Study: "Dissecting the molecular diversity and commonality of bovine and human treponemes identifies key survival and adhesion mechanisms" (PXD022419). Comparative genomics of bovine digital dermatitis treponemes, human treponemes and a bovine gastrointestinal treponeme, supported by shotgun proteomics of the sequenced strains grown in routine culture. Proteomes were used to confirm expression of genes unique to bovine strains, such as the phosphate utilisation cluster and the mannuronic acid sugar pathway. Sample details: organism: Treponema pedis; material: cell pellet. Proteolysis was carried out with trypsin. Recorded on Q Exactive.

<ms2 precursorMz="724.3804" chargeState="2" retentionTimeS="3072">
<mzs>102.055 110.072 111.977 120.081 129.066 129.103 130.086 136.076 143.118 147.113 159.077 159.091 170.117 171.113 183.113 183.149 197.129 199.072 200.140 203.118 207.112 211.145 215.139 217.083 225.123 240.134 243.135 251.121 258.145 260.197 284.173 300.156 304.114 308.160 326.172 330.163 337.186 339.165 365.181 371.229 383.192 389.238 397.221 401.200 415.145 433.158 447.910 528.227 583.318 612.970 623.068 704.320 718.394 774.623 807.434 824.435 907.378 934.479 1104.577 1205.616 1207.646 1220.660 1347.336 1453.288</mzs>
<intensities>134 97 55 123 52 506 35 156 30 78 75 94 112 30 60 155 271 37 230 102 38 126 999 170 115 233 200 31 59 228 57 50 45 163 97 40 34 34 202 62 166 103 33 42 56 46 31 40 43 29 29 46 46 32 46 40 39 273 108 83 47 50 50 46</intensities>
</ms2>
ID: EITGLSESEIEKL (very high)
Molecular formula: C62H106N14O25 | Mass error: +0.6 ppm | Backbone bonds with an ion: 7 of 12 | Neutral mass: 1446.746 Da
Labelled peaks: 102.055 [a1]; 215.139 [a2]; 225.123 [b2-H2O]; 240.134 [internal-GLS-H2O]; 243.135 [b2]; 258.145 [internal-GLS]; 260.197 [y2]; 304.114 [internal-SES]; 326.172 [b3-H2O]; 330.163 [internal-LSE]; 371.229 [y3-H2O]; 383.192 [b4-H2O]; 389.238 [y3]; 401.200 [b4]; 433.158 [internal-SESE]; 583.318 [b6-H2O]; 718.394 [y6]; 934.479 [y8]; 1104.577 [y10]; 1205.616 [y11]